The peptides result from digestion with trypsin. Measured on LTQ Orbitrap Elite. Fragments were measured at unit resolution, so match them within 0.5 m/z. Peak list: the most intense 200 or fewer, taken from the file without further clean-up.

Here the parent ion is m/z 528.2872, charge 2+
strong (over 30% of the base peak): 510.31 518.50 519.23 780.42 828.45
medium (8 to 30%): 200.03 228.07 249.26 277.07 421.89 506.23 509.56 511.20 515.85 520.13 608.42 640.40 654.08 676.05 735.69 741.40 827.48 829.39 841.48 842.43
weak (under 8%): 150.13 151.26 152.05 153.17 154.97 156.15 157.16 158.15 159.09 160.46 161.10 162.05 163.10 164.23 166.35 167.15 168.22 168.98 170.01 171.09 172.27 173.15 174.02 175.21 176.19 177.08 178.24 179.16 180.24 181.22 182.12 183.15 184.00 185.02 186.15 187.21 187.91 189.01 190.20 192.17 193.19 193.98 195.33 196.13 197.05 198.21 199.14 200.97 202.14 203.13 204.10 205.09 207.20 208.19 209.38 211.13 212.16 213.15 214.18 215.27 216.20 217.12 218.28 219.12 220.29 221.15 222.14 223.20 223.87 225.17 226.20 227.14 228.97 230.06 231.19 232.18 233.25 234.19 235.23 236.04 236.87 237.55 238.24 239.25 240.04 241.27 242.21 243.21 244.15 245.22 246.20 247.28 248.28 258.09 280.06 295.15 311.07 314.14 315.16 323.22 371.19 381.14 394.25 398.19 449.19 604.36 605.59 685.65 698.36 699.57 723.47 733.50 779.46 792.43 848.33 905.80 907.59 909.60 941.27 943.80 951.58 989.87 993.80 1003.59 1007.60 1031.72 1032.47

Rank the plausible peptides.
NLSTFAVDGK[Label:2H(4)] (prob. 99%)

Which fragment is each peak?
m/z 519.23: p-H2O^2
m/z 828.45: y8
m/z 228.07: b2
m/z 200.03: a2
m/z 741.40: y7
m/z 640.40: y6
m/z 829.39: y8 iso1
m/z 723.47: y7-H2O
m/z 398.19: b4-H2O
m/z 733.50: b7
m/z 323.22: y3
m/z 315.16: b3
m/z 848.33: b8
m/z 211.13: b2-NH3
m/z 371.19: y7^2

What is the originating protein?
Glutamine amidotransferase-like class 1 domain-containing protein 3, mitochondrial (GATD3, P0DPI2), residues 142 to 151.

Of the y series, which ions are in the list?
y3, y6, y7 and y8.

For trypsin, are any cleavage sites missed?
No site was missed.